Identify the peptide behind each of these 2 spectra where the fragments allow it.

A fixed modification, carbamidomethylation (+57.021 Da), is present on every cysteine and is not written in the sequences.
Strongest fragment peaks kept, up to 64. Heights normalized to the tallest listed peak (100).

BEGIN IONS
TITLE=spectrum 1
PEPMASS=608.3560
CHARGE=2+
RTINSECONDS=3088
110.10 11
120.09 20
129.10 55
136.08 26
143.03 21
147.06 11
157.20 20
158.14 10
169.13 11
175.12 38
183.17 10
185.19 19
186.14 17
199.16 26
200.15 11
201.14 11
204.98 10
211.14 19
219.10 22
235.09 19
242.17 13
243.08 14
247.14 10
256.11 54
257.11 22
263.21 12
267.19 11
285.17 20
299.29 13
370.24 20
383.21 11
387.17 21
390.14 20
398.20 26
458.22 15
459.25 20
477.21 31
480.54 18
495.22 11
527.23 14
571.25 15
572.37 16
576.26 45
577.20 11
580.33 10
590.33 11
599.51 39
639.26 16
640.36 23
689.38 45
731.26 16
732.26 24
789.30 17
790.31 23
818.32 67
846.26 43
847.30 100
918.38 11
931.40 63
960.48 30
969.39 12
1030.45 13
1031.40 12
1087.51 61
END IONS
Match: KGVLEIVSGASR - more likely than not / KGVIEIVSGASR - less likely
Observed mass: 1214.697 Da
Peak assignments, assuming the first: 169.13 -> b2-NH3 | 175.12 -> y1 | 267.19 -> b3-H2O | 285.17 -> b3 | 370.24 -> a4 | 390.14 -> y4 | 398.20 -> b4 | 477.21 -> y5 | 527.23 -> b5 | 576.26 -> y6 | 577.20 -> y6 M+1 | 599.51 -> precursor-H2O 2+ | 640.36 -> b6 | 689.38 -> y7 | 818.32 -> y8 | 931.40 -> y9 | 1030.45 -> y10 | 1087.51 -> y11

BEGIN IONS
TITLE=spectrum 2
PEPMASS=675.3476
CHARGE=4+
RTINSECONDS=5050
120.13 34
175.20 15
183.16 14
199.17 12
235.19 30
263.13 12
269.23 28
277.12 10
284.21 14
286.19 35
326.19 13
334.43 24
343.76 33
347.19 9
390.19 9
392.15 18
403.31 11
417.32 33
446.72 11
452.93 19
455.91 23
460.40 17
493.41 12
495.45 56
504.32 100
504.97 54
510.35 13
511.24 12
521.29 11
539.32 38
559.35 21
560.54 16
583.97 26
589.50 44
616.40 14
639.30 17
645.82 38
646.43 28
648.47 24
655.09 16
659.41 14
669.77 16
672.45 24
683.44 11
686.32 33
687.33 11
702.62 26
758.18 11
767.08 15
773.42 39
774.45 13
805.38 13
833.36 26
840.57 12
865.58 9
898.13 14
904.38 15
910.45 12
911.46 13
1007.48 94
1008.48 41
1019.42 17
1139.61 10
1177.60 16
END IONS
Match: ERPGVM[+15.9949]FADM[+15.9949]ELIGIPHTIVIGDR - about even / ERPGVM[+15.9949]FADM[+15.9949]ELIGIPHTIVLGDR - about even
Observed mass: 2697.361 Da
Peak assignments, assuming the first: 120.13 -> imm. F | 175.20 -> y1 | 286.19 -> b2 | 343.76 -> b6 2+ | 347.19 -> y3 | 417.32 -> b7 2+ | 452.93 -> b8 2+ | 455.91 -> y8 2+ | 460.40 -> y4 | 504.32 -> y9 2+ | 510.35 -> b9 2+ | 521.29 -> b5-H2O | 539.32 -> b5 | 559.35 -> y5 | 583.97 -> b10 2+ | 589.50 -> y11 2+ | 645.82 -> y12 2+ | 648.47 -> b11 2+ | 672.45 -> y6 | 686.32 -> b6 | 687.33 -> b6 M+1 | 702.62 -> y13 2+ | 767.08 -> y14 2+ | 773.42 -> y7 | 774.45 -> y7 M+1 | 805.38 -> a7 or y22 3+ | 833.36 -> b7 | 840.57 -> y15 2+ | 898.13 -> y16 2+ | 904.38 -> b8 | 910.45 -> y8 | 1007.48 -> y9 | 1008.48 -> y9 M+1 | 1019.42 -> b9 | 1177.60 -> y11

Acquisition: The sample analysed here came from Salmonella phage SPN3US. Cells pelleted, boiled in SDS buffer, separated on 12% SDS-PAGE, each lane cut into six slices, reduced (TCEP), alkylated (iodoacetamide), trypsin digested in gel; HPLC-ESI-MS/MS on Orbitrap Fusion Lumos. Sample conditions: material: cells; medium: M9CA medium with glucose. For digestion, trypsin was used. Acquisition was done on Orbitrap Fusion Lumos. MS2 resolution: low (0.5 m/z tolerance).